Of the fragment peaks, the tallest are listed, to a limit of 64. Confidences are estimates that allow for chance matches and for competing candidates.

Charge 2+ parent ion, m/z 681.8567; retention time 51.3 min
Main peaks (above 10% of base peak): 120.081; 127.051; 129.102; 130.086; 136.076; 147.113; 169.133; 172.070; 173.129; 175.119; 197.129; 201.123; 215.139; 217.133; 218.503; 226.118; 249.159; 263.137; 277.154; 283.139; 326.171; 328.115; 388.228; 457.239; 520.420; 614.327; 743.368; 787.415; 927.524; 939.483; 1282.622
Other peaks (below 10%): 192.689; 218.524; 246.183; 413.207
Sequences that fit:
1. IYFPVEPEAAAR | firm, 99%
Modified residues: none
Measured neutral mass: 1361.699 Da
Fragment ions: y(6)+ = 614.327, immonium Y = 136.076, a(2)+ = 249.159, immonium F = 120.081, y(9)+ = 939.483, b(2)+ = 277.154, y(7)+ = 743.368, y(1)+ = 175.119, y(4)+ = 388.228, int. PVE = 326.171, y(8)-NH3++ = 413.207

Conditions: Experimental condition: material: conidial surface peptides (trypsin shaving); medium: potato dextrose agar. Proteins were cut into peptides with trypsin. MS instrument: Q Exactive HF.